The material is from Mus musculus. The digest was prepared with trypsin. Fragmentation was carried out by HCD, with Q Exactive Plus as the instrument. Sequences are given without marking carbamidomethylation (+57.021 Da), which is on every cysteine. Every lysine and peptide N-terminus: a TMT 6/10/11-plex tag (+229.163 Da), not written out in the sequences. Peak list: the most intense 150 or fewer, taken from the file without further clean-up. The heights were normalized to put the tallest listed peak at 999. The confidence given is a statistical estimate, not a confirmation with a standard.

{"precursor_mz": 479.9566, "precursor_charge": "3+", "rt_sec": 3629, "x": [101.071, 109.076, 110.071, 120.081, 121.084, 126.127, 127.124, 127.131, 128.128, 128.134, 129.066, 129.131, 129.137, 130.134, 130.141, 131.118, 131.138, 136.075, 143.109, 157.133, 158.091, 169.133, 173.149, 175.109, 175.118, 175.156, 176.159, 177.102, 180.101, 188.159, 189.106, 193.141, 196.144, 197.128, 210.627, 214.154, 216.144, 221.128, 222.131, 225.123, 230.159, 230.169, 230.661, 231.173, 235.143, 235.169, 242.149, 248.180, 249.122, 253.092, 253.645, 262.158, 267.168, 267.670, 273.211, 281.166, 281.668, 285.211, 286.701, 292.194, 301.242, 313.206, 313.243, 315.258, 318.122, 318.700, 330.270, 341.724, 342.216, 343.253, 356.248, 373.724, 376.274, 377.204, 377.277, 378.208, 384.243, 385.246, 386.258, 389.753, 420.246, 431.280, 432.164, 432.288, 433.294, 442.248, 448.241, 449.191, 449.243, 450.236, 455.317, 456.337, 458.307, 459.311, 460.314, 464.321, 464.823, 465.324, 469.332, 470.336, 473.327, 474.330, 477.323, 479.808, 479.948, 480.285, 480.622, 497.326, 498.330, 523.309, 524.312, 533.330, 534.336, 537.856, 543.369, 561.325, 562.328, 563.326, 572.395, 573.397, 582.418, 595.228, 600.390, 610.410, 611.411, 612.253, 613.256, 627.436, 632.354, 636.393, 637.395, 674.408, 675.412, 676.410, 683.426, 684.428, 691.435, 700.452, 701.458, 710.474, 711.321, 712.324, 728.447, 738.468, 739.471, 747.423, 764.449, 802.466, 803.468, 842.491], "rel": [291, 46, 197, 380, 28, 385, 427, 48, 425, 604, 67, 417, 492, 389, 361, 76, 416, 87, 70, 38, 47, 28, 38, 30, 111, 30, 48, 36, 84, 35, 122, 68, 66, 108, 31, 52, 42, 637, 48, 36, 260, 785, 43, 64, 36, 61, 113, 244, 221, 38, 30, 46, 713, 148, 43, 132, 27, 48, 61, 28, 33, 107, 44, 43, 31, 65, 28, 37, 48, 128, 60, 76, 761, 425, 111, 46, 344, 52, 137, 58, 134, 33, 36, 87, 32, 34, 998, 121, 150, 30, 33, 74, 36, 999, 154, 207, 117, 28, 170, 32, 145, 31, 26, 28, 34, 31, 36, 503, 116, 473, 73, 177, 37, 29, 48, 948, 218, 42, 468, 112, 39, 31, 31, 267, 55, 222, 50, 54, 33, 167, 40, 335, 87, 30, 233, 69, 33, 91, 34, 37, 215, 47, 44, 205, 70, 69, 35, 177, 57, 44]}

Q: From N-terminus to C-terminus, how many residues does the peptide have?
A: The peptide has 8 residues.

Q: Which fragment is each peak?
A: y2-CH4SO at 459.311, b2 at 448.241, b3 at 561.325, tag ion at 230.169, y1 at 376.274, reporter ion at 128.134, b3-CH4SO at 497.326, reporter ion at 129.137, y2 at 523.309, y3-CH4SO at 572.395, reporter ion at 127.124, b1 at 377.204, reporter ion at 128.128, reporter ion at 129.131, reporter ion at 131.138, reporter ion at 130.134, reporter ion at 126.127, reporter ion at 130.141, b2-CH4SO at 384.243, b4 at 674.408, imm. Q at 101.071, b4-CH4SO at 610.410, y2-CH4SO(2+) at 230.159, b3 13C at 562.328, b5-CH4SO at 738.468, a3 at 533.330, b5 at 802.466, y3 at 636.393, y2-CH4SO 13C at 460.314, b2 13C at 449.243, a2 at 420.246, b3-CH4SO 13C at 498.330, y3-CH4SO 13C at 573.397, y1 13C at 377.277, y4-CH4SO at 700.452, b4 13C at 675.412, y2 13C at 524.312, b5-CH4SO 13C at 739.471, y4-NH3 at 747.423, y3(2+) at 318.700, tag ion 13C at 231.173, y3-CH4SO(2+) at 286.701, b5 13C at 803.468, b4-CH4SO 13C at 611.411, b2-CH4SO 13C at 385.246, reporter ion at 127.131, b1 13C at 378.208, y2(2+) at 262.158, y2-CH4SO(2+) 13C at 230.661, b3 13C2 at 563.326, y3 13C at 637.395, a3 13C at 534.336, y4 at 764.449, y4-CH4SO 13C at 701.458, y2-NH3(2+) at 253.645, b4 13C2 at 676.410

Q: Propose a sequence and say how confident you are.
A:
  M(ox)AILQIM(ox)K (very high)

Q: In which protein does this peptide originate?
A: Transcription intermediary factor 1-beta (Trim28, Q62318), residues 298 to 305.

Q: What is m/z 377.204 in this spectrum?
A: m/z 377.204 is identified as b1, representing the first residue (M), charge 1+.

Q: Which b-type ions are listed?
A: b1, b2, b3, b4 and b5.